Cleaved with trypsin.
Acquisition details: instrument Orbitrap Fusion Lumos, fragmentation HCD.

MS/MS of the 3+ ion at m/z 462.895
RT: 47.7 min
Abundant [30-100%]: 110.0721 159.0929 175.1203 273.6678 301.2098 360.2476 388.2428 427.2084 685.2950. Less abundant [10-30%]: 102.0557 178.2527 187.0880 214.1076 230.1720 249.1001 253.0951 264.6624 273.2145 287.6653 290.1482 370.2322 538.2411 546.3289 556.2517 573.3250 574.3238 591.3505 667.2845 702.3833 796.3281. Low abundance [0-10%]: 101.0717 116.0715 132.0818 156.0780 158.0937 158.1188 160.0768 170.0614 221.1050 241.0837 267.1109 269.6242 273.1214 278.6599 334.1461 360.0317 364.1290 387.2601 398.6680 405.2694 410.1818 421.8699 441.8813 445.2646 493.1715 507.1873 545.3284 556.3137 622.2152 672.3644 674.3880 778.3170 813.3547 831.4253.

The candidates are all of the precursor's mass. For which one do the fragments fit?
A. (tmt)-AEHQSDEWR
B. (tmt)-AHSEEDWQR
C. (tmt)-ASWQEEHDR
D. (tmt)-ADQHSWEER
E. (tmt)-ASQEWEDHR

C
Matched b and y ion counts: 2 for A, 2 for B, 12 for C, 2 for D and 7 for E.

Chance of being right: 99%
Peak labels: 101.0717 is imm(Q), 102.0557 is imm(E), 110.0721 is imm(H), 158.0937 is y1-17, 159.0929 is imm(W), 175.1203 is y1, 214.1076 is y3^2, 230.1720 is tag ion, 249.1001 is internal-EH-18, 253.0951 is internal-HD, 267.1109 is internal-EH, 269.6242 is y4-18^2, 273.1214 is y2-17, 273.2145 is a1, 290.1482 is y2, 301.2098 is b1, 334.1461 is y5-18^2, 360.2476 is a2, 370.2322 is b2-18, 388.2428 is b2, 398.6680 is y6-17^2, 410.1818 is y3-17, 427.2084 is y3, 538.2411 is y4-18, 546.3289 is a3, 556.2517 is y4, 556.3137 is b3-18, 574.3238 is b3, 667.2845 is y5-18, 674.3880 is a4, 685.2950 is y5, 702.3833 is b4, 796.3281 is y6-17, 813.3547 is y6, 831.4253 is b5